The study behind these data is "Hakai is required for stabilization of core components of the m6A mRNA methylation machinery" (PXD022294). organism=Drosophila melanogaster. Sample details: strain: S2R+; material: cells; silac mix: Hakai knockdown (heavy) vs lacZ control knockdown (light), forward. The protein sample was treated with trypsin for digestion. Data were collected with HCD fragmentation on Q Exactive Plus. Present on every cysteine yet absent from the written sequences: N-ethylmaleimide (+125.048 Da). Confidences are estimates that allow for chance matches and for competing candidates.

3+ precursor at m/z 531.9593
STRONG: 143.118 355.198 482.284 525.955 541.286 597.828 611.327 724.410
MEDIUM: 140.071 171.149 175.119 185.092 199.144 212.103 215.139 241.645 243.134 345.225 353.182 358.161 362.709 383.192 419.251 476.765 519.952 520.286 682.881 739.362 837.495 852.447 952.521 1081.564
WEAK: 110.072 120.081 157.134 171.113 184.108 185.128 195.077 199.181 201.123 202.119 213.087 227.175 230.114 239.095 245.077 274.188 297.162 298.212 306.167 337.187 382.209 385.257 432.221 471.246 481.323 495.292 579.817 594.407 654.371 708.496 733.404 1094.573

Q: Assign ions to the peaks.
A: 175.119 y1 +R; 274.188 y2 +V; 345.225 y3 +A; 482.284 y4 +H; 241.645 y4²⁺; 611.327 y5 +E; 306.167 y5²⁺; 724.410 y6 +L; 362.709 y6²⁺; 837.495 y7 +L; 419.251 y7²⁺; 952.521 y8 +D; 476.765 y8²⁺; 1081.564 y9 +E; 541.286 y9²⁺; 597.828 y10²⁺ +L; 654.371 y11²⁺ +I; 682.881 y12²⁺ +G; 733.404 y13²⁺ +T; 230.114 b2 +QT; 297.162 y5-H2O²⁺; 212.103 b2-H2O; 213.087 b2-NH3; 382.209 b4-H2O; 383.192 b4-NH3; 495.292 b5-H2O; 739.362 b7-H2O; 852.447 b8-H2O; 1094.573 b10-H2O; 202.119 a2; 525.955 precursor-H2O³⁺; 143.118 int GI-CO; 171.113 int GI; 199.181 int IL-CO; 215.139 int LE-CO; 227.175 int IL; 243.134 int LE; 245.077 int ED; 358.161 int LED; 471.246 int ILED; 110.072 Imm-H

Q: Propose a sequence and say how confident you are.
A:
* QTGILEDLLEHAVR: 0.99